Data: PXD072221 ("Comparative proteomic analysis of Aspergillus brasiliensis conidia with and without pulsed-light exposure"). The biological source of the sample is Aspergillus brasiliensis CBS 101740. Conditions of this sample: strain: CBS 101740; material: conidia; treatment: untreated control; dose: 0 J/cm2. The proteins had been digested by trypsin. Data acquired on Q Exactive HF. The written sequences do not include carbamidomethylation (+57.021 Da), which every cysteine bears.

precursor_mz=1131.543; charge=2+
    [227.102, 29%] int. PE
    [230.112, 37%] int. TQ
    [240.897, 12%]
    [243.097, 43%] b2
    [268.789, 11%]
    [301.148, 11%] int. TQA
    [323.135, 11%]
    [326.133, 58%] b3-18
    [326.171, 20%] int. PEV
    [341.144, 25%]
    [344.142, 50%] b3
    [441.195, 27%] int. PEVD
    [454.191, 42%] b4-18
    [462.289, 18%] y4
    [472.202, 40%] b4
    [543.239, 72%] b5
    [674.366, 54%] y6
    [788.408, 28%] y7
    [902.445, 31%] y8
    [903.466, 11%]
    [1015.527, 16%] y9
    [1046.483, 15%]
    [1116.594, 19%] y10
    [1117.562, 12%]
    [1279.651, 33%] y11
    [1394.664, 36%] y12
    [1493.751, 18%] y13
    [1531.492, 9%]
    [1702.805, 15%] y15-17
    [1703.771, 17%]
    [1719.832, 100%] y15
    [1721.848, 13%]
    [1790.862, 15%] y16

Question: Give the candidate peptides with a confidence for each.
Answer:
#1 (ac)-AETQAPEVDYTLNNPDTLTK, 99%